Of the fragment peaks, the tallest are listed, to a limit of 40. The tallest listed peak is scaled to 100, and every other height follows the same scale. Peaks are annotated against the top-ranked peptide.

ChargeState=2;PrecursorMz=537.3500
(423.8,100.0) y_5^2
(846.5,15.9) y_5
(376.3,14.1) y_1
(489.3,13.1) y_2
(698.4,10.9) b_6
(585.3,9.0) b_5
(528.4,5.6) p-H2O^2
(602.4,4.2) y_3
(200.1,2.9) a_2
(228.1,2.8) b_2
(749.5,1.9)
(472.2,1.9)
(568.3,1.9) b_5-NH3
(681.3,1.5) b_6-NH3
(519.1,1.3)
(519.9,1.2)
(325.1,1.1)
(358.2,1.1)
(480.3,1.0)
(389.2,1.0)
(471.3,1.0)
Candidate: NLPFLIK[+229.1629]
Confidence in the match: 85%
Alternatives: NLPFILK[+229.1629] (5%); NLPFLLK[+229.1629] (5%)
Leucine and isoleucine cannot be told apart here.
Modified residues: a TMT 6/10/11-plex tag on K7; Elemental formula: C50[13C]4H89N10[15N]O11; Theoretical neutral mass: 1072.6848 Da; Precursor error: +0.6 ppm; Share of listed intensity explained: 94%; Bonds covered: 4 of 6; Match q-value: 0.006; Order taken from the database: N1-L2, P3-F4

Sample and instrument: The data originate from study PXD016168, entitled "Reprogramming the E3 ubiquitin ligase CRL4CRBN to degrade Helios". Sample from Homo sapiens. Conditions of this sample: run type: fraction series; strain: Jurkat; material: cells; health: T-cell acute lymphoblastic leukemia cell line; time: 4 hours; tmt channels: vehicle (DMSO) x3, ALV1 1 µM, ALV2 1 µM; fraction: 1. Proteins were digested with trypsin. Fragmentation was carried out by CID, with Orbitrap Fusion Lumos as the instrument. Fragment tolerance: 0.5 m/z.